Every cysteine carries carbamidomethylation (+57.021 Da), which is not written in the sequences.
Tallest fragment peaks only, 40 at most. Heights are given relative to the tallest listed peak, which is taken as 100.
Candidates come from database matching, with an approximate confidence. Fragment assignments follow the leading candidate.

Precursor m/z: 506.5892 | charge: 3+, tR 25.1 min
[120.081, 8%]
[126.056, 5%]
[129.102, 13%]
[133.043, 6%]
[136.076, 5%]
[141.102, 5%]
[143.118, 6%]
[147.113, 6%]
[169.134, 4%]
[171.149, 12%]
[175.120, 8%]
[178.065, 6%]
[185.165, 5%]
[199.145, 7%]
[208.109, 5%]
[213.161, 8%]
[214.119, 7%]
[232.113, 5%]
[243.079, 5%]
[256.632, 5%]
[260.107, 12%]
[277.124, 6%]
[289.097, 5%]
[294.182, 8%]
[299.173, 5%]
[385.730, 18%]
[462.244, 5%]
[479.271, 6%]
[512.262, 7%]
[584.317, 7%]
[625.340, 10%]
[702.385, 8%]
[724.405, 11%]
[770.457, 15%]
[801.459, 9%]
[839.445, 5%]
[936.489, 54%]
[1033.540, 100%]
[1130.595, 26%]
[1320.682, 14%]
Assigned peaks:
175.120 y1
512.262 y4
256.632 y4++
625.340 y5
724.405 y6
839.445 y7
936.489 y8
1033.540 y9
1130.595 y10
260.107 b2
232.113 a2
185.165 int(VL-CO)
213.161 int(VL)
289.097 int(CQ)
133.043 imm(C(cam))
Suggested sequence: VCQPPPDVLHAER
Match probability: 0.99
Mods: only the fixed ones
Monoisotopic mass: 1516.7456 Da
Precursor mass error: +0.1 ppm
Intensity explained: 58%
Backbone bonds with an ion: 9 of 12
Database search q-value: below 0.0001

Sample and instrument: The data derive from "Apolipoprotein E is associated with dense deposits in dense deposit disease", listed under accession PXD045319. The sample originates from Homo sapiens. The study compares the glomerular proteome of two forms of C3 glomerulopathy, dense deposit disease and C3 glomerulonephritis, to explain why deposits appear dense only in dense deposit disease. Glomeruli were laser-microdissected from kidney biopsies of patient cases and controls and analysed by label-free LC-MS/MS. Conditions of this sample: material: laser-microdissected glomeruli (FFPE kidney biopsy). The proteins had been digested by trypsin.